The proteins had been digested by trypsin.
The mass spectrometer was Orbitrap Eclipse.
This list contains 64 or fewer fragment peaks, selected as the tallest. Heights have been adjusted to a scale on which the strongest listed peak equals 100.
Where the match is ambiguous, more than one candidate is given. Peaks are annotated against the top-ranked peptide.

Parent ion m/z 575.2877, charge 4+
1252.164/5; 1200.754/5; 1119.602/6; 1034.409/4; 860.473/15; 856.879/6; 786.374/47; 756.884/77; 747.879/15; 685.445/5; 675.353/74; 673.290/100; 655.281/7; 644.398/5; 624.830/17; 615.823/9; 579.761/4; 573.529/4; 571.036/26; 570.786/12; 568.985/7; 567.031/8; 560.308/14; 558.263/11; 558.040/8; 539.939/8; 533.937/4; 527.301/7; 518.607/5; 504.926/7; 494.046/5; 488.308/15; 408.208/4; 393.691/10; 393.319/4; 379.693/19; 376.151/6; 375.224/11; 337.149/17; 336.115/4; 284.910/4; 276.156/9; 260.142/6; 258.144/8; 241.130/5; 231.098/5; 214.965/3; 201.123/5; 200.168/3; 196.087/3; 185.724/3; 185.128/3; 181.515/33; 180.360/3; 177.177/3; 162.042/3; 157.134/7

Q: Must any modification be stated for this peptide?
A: No, none.

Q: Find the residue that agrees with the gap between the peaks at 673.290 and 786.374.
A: Taking the difference yields 113.084, in agreement with leucine or isoleucine (L/I), residue mass 113.084.

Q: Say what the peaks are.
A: 231.10 internal TE, 241.13 b2-NH3, 258.14 y2-H2O, 260.14 internal MK, 276.16 y2, 337.15 b6++, 375.22 y3, 393.69 b7++, 488.31 y4, 504.93 y13+++, 558.26 b5, 560.31 y10++, 570.79 parent-H2O++++, 571.04 parent-NH3++++, 615.82 y11-H2O++, 624.83 y11++, 644.40 y6, 655.28 b6-H2O, 673.29 b6, 675.35 y12++, 747.88 y13-H2O++, 756.88 y13++, 786.37 b7, 860.47 y8, 1119.60 y10

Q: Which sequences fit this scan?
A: TREGNDLYTEMKESGVIVEK [confident, 99%]

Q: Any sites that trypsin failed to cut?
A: Number missed: 2, directly after R2 and K12.

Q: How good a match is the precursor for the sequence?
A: Compared with the calculated m/z (575.2875), the error amounts to +0.3 ppm.